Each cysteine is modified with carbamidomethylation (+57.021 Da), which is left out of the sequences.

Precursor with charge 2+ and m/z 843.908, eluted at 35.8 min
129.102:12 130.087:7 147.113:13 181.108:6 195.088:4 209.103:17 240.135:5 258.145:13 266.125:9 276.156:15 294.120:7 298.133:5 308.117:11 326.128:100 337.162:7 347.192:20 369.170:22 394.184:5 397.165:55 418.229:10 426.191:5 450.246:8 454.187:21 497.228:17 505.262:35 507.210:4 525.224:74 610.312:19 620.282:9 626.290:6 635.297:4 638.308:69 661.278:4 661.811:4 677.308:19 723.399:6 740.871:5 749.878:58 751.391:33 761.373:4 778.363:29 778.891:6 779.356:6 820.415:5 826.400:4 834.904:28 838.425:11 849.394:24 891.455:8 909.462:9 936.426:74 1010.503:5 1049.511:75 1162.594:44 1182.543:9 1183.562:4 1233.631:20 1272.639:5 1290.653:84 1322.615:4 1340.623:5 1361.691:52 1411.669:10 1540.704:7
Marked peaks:
147.113 → y1
276.156 → y2
347.192 → y3
418.229 → y4
505.262 → y5
620.282 → y6
677.308 → y7
778.363 → y8
849.394 → y9
936.426 → y10
1049.511 → y11
1162.594 → y12
1233.631 → y13
1290.653 → y14
1361.691 → y15
749.878 → y16++
326.128 → b3
397.165 → b4
454.187 → b5
525.224 → b6
638.308 → b7
751.391 → b8
838.425 → b9
909.462 → b10
1010.503 → b11
635.297 → b14++
1340.623 → b15
1411.669 → b16
1540.704 → b17
129.102 → y1-H2O
130.087 → y1-NH3
258.145 → y2-H2O
1272.639 → y14-H2O
740.871 → y16-H2O++
308.117 → b3-H2O
507.210 → b6-H2O
820.415 → b9-H2O
891.455 → b10-H2O
626.290 → b14-H2O++
1322.615 → b15-H2O
661.811 → b15-H2O++
298.133 → a3
369.170 → a4
426.191 → a5
497.228 → a6
610.312 → a7
723.399 → a8
834.904 → precursor-H2O++
181.108 → int. HA-CO
195.088 → int. GH
209.103 → int. HA
266.125 → int. GHA
337.162 → int. HAGA
Leading candidate: MGHAGAIISATGDSAAEK
How sure: secure, 99%
Molecular formula: C69H115N21O26S
Monoisotopic mass: 1685.8043 Da
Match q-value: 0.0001
Stretches of unproven order: M1-G2

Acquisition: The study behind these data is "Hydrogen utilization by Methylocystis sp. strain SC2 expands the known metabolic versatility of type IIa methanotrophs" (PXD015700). Sample: Methylocystis hydrogenophila. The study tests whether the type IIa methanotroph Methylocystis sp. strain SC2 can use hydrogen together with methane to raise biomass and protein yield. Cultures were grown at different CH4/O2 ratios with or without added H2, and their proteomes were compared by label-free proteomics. Sample details: strain: SC2; material: cells. Protease: trypsin. Tandem mass spectra were obtained on Q Exactive.